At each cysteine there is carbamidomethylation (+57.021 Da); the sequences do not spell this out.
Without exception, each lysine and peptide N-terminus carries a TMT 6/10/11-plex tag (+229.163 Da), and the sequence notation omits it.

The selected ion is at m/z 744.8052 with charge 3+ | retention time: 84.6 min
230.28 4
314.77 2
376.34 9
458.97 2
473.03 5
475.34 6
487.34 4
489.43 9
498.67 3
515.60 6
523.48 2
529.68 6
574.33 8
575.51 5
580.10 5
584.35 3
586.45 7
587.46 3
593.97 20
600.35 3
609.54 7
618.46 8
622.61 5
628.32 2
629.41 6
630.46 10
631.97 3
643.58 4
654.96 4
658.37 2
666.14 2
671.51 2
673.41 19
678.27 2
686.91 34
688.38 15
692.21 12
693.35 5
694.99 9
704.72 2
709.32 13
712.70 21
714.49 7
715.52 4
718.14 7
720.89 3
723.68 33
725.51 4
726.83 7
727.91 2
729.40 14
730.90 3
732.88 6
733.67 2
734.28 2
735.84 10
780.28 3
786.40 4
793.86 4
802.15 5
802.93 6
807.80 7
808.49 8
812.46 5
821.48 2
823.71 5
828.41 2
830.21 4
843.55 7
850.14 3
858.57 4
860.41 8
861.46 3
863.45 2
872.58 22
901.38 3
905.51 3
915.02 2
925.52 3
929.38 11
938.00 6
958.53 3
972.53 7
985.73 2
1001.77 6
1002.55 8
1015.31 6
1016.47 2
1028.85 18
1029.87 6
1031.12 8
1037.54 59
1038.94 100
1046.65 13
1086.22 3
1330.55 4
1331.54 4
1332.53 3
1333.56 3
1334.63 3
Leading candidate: KKLEGELEELK
Confidence: confident
PTMs: only the fixed ones
Formula: C90[13C]16H182N18[15N]4O28
Calculated mass: 2231.3912 Da
Error: +1.1 ppm
Explained intensity: 19%
Backbone bonds with an ion: 6 of 10
Protein match: Myosin-14 (MYH14, Q7Z406)
Measured neutral mass: 2231.394 Da
Residues whose order the peaks leave open: K2-E4, G5-E6, L7-E8
Labelled peaks: 376.34 y1, 489.43 y2, 593.97 b4++, 618.46 y3, 686.91 b6++, 729.40 y4-H2O, 808.49 b8++, 823.71 y10++, 872.58 b9++, 929.38 b10++, 1046.65 y7

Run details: The sample analysed here came from Homo sapiens. Sample details: run type: fraction series; material: hiPSC-derived pancreatic endocrine cells and adult pancreatic islets (mixed in TMT pool); extract: basic pH reversed-phase peptide fraction. enzyme=trypsin. The peptide ions were fragmented by CID; the mass spectrometer was Orbitrap Fusion. Low-resolution MS/MS; allow 0.5 m/z on fragment masses.